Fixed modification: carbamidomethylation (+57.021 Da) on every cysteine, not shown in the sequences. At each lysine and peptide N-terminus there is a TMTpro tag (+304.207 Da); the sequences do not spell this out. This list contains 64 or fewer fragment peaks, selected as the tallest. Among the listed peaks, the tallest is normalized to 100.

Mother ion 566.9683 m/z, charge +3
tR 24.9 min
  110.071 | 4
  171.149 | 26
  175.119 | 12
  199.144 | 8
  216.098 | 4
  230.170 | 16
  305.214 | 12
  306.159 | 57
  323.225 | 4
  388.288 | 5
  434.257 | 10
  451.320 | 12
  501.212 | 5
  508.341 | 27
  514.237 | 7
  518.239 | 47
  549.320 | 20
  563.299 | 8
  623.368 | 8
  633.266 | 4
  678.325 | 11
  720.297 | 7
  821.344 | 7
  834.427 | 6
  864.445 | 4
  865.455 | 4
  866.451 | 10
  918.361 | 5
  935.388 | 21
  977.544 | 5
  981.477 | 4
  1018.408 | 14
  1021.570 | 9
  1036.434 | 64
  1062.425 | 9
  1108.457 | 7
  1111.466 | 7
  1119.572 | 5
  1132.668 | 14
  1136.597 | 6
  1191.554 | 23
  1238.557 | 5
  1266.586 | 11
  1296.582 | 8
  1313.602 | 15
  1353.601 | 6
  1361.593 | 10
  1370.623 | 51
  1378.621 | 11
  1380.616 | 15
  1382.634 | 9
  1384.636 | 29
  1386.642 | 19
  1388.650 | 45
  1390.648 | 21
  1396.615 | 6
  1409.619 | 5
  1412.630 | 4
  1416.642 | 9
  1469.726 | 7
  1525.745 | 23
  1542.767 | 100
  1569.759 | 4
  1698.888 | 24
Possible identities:
#1 EEDRNQDGK - good
Modifications: only the fixed ones
Chemical formula: C57[13C]14H117N17[15N]4O26
Theoretical neutral mass: 1697.8830 Da
Error: +0.1 ppm
Backbone bonds with an ion: 7 of 8
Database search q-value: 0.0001
Precursor neutral mass: 1697.883 Da
Fragment matches:
y1 +K	451.320
y2 +G	508.341
y3 +D	623.368
y6 +RNQ	1021.570
y7 +D	1136.597
b1 +E	434.257
b2 +E	563.299
b3 +D	678.325
b4 +R	834.427
b7 +NQD	1191.554
y7-NH3	1119.572
precursor	1698.888
cleaved tag	305.214

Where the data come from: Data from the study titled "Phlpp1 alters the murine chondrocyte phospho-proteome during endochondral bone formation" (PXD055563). The biological material was derived from Mus musculus. The sample: material: chondrocytes; extract: total protein (unenriched); fraction: 11. The sample was digested using trypsin. The data come from Orbitrap Fusion Lumos.